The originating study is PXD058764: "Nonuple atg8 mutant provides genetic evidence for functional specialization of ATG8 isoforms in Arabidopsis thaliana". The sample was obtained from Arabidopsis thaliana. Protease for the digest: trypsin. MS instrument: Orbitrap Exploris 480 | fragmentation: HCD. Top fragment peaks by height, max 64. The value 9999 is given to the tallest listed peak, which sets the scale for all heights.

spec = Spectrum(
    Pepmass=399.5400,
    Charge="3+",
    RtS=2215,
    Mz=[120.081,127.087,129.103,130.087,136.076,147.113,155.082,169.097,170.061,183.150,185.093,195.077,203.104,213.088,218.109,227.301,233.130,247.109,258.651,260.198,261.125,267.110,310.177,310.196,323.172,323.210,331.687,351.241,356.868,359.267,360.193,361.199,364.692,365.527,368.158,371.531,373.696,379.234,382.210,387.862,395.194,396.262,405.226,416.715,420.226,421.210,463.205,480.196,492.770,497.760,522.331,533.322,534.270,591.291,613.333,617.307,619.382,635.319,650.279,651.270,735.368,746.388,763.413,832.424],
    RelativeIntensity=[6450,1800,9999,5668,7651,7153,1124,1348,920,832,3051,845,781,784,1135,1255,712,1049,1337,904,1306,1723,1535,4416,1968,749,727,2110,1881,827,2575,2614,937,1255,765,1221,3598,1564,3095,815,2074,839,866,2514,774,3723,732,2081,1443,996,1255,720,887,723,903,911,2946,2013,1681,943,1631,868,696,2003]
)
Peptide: DPNNHPYVIK 0.99
Elemental formula: C54H81N15O16
Monoisotopic mass: 1195.5986 Da
Bonds covered: 7 of 9
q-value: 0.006
Neutral mass: 1195.598 Da
Explained peaks:
129.103,y(1)-H2O
130.087,y(1)-NH3
136.076,immonium Y
147.113,y(1)
185.093,a(2)
195.077,b(2)-H2O
213.088,b(2)
260.198,y(2)
310.196,y(5)^2
359.267,y(3)
360.193,internal PYV
361.199,y(9)^3
463.205,internal PNNH
492.770,y(8)^2
522.331,y(4)
619.382,y(5)